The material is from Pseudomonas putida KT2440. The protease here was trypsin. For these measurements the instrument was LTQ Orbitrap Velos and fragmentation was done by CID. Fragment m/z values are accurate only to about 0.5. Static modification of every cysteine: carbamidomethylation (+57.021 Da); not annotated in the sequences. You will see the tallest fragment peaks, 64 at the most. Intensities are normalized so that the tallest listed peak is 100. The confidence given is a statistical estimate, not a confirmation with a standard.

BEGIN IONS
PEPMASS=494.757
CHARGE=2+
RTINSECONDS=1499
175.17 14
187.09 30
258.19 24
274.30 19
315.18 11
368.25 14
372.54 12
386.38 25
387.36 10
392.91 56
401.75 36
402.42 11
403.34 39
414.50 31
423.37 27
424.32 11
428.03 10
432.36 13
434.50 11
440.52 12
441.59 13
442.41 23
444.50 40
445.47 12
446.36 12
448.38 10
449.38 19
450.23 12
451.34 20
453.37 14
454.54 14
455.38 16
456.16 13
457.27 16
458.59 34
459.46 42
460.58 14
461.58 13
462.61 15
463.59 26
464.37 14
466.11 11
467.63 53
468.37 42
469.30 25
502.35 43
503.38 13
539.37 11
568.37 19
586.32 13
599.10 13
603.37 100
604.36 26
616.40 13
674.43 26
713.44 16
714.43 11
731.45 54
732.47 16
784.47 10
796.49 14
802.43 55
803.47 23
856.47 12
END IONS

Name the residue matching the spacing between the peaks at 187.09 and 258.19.
That is a gap of 71.10, so it matches alanine (A) (residue mass 71.04).

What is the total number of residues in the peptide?
Length: 10 residues.

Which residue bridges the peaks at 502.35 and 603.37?
The gap comes to 101.02. The residue that fits is threonine (T), residue mass 101.05.

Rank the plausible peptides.
GEAGATVEVR - high

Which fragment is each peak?
175.17 = y1, 187.09 = b2, 258.19 = b3, 274.30 = y2, 315.18 = b4, 368.25 = b5-H2O, 401.75 = y8(2+), 403.34 = y3, 502.35 = y4, 503.38 = y4 isotope, 568.37 = b7-H2O, 586.32 = b7, 603.37 = y5, 604.36 = y5 isotope, 674.43 = y6, 713.44 = y7-H2O, 731.45 = y7, 732.47 = y7 isotope, 784.47 = y8-H2O, 796.49 = b9-H2O, 802.43 = y8, 803.47 = y8 isotope

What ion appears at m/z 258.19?
The annotation at m/z 258.19 is b3, which stands for the first 3 residues (GEA), charge 1+.

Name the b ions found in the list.
b2, b3, b4 and b7.

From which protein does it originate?
Surface adhesion protein (PP_0806, Q88PP2), residues 2584 to 2593.